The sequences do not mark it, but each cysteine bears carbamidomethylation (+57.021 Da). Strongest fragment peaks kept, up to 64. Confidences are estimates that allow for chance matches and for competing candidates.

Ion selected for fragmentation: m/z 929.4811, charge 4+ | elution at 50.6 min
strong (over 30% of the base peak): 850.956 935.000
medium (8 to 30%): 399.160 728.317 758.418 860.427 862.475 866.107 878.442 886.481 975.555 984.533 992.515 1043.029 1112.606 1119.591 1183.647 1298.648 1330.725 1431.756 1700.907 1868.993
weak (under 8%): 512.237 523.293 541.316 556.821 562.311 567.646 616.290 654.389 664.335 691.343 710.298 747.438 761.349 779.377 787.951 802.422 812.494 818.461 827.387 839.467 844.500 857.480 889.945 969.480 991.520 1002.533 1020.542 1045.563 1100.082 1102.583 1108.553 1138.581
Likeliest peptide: GSITSIQAVYVPADDLTDPAPATTFAHLDATTVLSR
Confidence: moderate
Close rivals: GSITSVQAIYVPADDLTDPAPATTFAHLDATTVLSR - very low
The evidence is split between these peptides.
Labelled peaks under the best match: 512.237 is PADDL internal, 567.646 is y_16+++, 747.438 is y_7, 758.418 is b_8, 802.422 is y_15++, 839.467 is b_9-H2O, 850.956 is y_16++, 857.480 is b_9, 862.475 is y_8, 866.107 is y_25+++, 886.481 is y_17++, 935.000 is y_18++, 975.555 is y_9, 992.515 is y_19++, 1002.533 is b_10-H2O, 1020.542 is b_10, 1043.029 is y_20++, 1102.583 is b_11-NH3, 1112.606 is y_10, 1119.591 is b_11, 1183.647 is y_11, 1298.648 is y_25++, 1330.725 is y_12, 1431.756 is y_13, 1700.907 is y_16, 1868.993 is y_18

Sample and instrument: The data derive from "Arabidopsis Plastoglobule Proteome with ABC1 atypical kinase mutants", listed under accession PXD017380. Derived from Arabidopsis thaliana. Sample details: strain: Col-0; time: 2.5 weeks growth; medium: soil, 16 hour photoperiod. The sample was digested using trypsin. Analysis was carried out on Q Exactive.